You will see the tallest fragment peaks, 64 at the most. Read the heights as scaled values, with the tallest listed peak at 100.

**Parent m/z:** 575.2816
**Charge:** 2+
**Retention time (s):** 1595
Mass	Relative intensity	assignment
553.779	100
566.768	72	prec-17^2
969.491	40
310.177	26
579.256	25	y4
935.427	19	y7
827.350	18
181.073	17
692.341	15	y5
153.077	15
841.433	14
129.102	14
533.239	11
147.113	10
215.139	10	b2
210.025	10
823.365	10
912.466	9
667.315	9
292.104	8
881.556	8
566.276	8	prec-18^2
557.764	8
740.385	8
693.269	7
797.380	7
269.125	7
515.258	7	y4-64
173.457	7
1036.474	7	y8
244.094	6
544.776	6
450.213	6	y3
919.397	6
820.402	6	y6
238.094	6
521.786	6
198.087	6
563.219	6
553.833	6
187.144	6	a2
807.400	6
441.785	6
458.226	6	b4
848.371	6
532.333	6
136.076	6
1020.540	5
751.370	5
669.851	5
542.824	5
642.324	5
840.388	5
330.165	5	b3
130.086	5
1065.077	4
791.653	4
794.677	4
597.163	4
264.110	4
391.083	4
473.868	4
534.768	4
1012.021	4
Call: LTDQIEQM[+15.9949]R [85%]; or LTDQLEQM[+15.9949]R [15%]
Mass error: -0.8 ppm; Cleavages seen: 6 of 8; From protein: DnaK suppressor protein (cbdbA1326, A0A916KNK1); Measured neutral mass: 1148.549 Da

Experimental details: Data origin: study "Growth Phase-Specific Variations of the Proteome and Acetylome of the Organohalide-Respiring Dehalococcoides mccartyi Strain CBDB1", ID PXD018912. Derived from Dehalococcoides mccartyi CBDB1. Protease: trypsin.